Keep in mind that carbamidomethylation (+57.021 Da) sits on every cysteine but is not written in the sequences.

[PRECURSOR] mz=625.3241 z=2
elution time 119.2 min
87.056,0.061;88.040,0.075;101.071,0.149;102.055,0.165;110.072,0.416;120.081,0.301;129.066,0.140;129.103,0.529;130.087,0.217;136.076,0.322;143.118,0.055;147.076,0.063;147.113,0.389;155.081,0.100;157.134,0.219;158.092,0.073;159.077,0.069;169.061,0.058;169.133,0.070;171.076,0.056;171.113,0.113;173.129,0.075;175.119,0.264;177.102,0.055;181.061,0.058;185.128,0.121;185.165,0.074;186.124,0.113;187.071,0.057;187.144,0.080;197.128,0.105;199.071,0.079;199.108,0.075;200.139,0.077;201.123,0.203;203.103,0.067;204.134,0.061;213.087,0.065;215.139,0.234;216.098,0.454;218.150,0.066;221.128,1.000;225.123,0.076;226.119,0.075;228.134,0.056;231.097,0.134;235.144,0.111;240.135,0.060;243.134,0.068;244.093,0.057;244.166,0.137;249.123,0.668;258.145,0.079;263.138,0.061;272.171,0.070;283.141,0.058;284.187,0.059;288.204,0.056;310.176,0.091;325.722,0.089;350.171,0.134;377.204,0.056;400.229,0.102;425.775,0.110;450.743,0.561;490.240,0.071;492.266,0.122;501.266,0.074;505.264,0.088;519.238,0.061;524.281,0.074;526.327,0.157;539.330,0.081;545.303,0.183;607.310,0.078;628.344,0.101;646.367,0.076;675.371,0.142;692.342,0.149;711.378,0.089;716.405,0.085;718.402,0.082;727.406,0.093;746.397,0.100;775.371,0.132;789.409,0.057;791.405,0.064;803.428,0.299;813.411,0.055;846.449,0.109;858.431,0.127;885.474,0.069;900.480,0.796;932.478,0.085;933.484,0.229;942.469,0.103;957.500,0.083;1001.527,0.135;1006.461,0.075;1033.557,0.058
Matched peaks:
- y1, 147.113
- y3, 377.204
- y4, 505.264
- y6, 675.371
- y8, 803.428
- y9, 900.480
- y9^2+, 450.743
- y10, 1001.527
- y10^2+, 501.266
- b2, 249.123
- b3, 350.171
- y1-H2O, 129.103
- y1-NH3, 130.087
- y2-H2O, 258.145
- y10-H2O^2+, 492.266
- a2, 221.128
- int. PGA, 226.119
- int. PGAG, 283.141
- int. PGAGLQ, 524.281
- immonium Q, 101.071
- immonium E, 102.055
- immonium F, 120.081
Hits:
1. TFTPGAGLQTEK - almost certain
Mods: none; Formula: C55H88N14O19; Calculated mass: 1248.6350 Da; Precursor error: -1.1 ppm; Measured neutral mass: 1248.634 Da; Residues whose order the peaks leave open: T1-F2, G5-A6, G7-L8, T10-E11

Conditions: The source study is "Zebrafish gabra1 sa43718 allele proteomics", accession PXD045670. Sampled organism(s): Danio rerio. Experimental condition: material: whole brain homogenate. Enzyme: trypsin. For these measurements the instrument was Q Exactive.